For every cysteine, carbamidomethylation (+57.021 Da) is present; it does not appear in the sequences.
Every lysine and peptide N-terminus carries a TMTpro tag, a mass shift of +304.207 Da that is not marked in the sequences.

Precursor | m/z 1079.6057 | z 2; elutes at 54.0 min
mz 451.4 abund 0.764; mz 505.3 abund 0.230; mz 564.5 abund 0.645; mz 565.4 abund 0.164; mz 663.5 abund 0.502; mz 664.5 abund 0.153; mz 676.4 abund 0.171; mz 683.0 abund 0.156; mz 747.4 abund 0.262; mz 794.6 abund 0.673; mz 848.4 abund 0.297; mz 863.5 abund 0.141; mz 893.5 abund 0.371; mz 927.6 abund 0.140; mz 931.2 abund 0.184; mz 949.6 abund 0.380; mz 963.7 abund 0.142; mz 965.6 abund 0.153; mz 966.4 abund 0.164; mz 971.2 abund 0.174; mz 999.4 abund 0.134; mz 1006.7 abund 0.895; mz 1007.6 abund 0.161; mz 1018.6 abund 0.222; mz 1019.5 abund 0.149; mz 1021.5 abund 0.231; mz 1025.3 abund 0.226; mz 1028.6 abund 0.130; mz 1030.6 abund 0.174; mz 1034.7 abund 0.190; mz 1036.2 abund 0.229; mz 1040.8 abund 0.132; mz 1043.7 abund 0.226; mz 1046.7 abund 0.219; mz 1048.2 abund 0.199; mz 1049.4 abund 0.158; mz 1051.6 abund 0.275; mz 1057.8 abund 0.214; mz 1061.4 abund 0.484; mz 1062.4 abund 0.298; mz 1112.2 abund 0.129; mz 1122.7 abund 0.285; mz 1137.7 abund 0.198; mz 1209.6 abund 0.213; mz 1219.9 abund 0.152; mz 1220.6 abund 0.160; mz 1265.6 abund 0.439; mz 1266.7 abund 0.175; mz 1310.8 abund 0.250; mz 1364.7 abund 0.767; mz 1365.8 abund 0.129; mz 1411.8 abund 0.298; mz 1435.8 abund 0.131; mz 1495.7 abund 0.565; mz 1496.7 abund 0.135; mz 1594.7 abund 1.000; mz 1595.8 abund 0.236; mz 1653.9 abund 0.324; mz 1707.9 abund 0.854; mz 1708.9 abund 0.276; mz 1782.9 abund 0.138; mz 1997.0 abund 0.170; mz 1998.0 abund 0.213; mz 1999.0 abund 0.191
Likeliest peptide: AEGGGATTSTQVMVIK [firm]
PTMs: only the fixed ones
Monoisotopic mass: 2157.1960 Da
Backbone bonds with an ion: 13 of 15
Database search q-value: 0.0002
Protein match: Methyl-CpG-binding protein 2 (MECP2, P51608)
Position in protein: 234-249
Organism: Homo sapiens
Precursor neutral mass: 2157.197 Da
Order taken from the database: none
Annotation: 451.4 y1, 505.3 b2, 564.5 y2, 565.4 y2 isotope, 663.5 y3, 664.5 y3 isotope, 676.4 b5, 747.4 b6, 794.6 y4, 848.4 b7, 893.5 y5, 949.6 b8, 1018.6 b9-H2O, 1019.5 b9-H2O isotope, 1122.7 y7, 1137.7 b10, 1209.6 y8, 1265.6 b11, 1266.7 b11 isotope, 1310.8 y9, 1364.7 b12, 1365.8 b12 isotope, 1411.8 y10, 1495.7 b13, 1496.7 b13 isotope, 1594.7 b14, 1595.8 b14 isotope, 1653.9 y14, 1707.9 b15, 1708.9 b15 isotope, 1782.9 y15

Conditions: Biological source: Homo sapiens. The study tested whether extending the post-mortem interval from 12 to 18 hours changes transcript and protein abundance in human donor retinas. Paired eyes from 7 donors were used: the right eye retina was preserved at 12 hours and the left eye at 18 hours. Proteins were measured by TMTpro 16-plex quantitative proteomics, with all samples in one multiplex split into high-pH fractions. Sample details: material: retina (macular punch inferior to fovea); mixed in multiplex: post-mortem interval 12 h and 18 h, 7 donors; fraction: high pH fraction 24% acetonitrile. Digestion was done with trypsin. The measurements used Orbitrap Eclipse as the mass spectrometer and CID for fragmentation. Low-resolution MS/MS; allow 0.5 m/z on fragment masses.